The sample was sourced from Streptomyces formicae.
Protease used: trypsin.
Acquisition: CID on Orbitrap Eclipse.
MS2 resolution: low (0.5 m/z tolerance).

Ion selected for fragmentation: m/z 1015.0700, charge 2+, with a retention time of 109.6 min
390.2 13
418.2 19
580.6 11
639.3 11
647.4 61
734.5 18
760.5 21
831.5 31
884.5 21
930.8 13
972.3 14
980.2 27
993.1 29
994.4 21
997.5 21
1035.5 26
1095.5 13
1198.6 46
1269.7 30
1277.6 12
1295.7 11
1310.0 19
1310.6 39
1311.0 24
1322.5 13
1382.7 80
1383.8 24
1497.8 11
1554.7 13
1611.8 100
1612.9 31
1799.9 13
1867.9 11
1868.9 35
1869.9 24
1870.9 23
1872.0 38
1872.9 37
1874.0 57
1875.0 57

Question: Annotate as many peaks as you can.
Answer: 734.5: y6 | 1035.5: y9 | 1198.6: y10 | 1269.7: y11 | 1382.7: y12 | 1497.8: y13 | 1554.7: y14 | 1611.8: y15 | 418.2: b1 | 647.4: b4 | 760.5: b5 | 831.5: b6 | 994.4: b7 | 1095.5: b8 | 1295.7: b10 | 1277.6: b10-H2O | 390.2: a1 | 1383.8: y12 13C | 1612.9: y15 13C

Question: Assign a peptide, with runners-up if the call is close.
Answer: [+304.2071]-IGGDLAYTTVMTILTR
Confidence: 99%

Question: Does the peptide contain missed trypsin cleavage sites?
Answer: Missed sites: 0.